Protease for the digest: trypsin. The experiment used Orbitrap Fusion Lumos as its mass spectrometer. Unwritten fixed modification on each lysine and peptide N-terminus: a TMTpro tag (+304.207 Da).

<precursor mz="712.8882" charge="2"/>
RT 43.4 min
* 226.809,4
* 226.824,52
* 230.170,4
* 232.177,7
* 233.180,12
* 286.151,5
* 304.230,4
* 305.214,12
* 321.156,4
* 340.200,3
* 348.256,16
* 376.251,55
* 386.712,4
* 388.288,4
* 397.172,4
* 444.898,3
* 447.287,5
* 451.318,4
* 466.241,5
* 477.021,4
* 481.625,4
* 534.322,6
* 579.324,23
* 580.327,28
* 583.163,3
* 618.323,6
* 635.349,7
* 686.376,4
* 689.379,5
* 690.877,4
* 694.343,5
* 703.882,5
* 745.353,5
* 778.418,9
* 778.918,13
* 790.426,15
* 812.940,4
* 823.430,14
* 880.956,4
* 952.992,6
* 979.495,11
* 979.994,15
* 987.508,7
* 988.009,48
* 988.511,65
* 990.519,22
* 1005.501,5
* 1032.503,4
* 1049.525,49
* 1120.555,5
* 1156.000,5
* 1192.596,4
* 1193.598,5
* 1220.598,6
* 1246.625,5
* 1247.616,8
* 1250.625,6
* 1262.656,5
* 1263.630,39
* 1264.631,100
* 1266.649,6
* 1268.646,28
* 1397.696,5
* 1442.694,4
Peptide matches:
#1 APESTPTVYR (98%)
Modified residues: only the fixed ones
Molecular formula: C57[13C]7H102N14[15N]2O20
Error: -0.9 ppm
Cleavages seen: 4 of 9
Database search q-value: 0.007
Measured neutral mass: 1423.762 Da
Residues the ladder does not order: P2-E3, P6-R10
What each peak is: y5 635.349; y7 823.430; y9 1049.525; b1 376.251; b4 689.379; b5 790.426; y2-NH3 321.156; y5-NH3 618.323; y9-NH3 1032.503; a1 348.256; p-H2O^2+ 703.882; intact tag 305.214